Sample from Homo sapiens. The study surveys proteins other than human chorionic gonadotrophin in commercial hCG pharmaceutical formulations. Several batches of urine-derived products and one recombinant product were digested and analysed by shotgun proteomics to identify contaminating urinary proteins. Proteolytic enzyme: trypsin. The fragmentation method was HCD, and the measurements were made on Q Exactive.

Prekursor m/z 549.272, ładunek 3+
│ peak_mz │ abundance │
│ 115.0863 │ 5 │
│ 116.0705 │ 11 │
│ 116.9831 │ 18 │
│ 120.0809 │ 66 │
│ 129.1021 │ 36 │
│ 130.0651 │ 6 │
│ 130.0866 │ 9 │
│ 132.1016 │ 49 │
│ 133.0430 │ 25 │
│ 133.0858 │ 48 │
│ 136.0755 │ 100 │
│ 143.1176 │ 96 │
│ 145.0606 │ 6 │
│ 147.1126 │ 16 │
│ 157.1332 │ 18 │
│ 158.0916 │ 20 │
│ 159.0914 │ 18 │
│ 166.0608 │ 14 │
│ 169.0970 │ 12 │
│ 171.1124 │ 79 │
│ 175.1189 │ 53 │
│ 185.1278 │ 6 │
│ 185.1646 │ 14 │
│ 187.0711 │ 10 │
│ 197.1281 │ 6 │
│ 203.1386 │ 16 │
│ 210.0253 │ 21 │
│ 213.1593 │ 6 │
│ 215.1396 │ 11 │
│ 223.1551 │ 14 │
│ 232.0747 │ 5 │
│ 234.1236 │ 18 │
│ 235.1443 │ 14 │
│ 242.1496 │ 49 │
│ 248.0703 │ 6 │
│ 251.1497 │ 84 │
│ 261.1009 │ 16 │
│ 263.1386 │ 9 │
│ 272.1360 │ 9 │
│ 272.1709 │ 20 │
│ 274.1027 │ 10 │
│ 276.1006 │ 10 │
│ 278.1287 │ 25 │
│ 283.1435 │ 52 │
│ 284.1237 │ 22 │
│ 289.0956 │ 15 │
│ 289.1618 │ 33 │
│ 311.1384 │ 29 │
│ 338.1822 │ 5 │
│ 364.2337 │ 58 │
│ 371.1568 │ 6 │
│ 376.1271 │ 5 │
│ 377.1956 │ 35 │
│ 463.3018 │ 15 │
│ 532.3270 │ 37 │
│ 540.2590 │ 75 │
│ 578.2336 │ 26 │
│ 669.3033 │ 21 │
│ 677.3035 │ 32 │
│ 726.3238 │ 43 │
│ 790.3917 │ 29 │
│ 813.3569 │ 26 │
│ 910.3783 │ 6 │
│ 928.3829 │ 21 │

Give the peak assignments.
- y(1), 175.1189
- y(2), 278.1287
- y(3), 377.1956
- y(4), 540.2590
- y(5), 669.3033
- y(6), 726.3238
- y(7), 813.3569
- y(8), 928.3829
- b(2), 251.1497
- b(3), 364.2337
- b(4), 463.3018
- y(1)-NH3, 158.0916
- y(2)-NH3, 261.1009
- y(8)-H2O, 910.3783
- b(5)-H2O, 532.3270
- a(2), 223.1551
- internal-ADS, 274.1027
- internal-PAD, 284.1237
- internal-SPAD, 371.1568
- immonium Y, 136.0755

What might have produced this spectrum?
1. LHLVSPADSGEYVCR - 0.99

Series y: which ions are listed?
y1, y2, y3, y4, y5, y6, y7 and y8.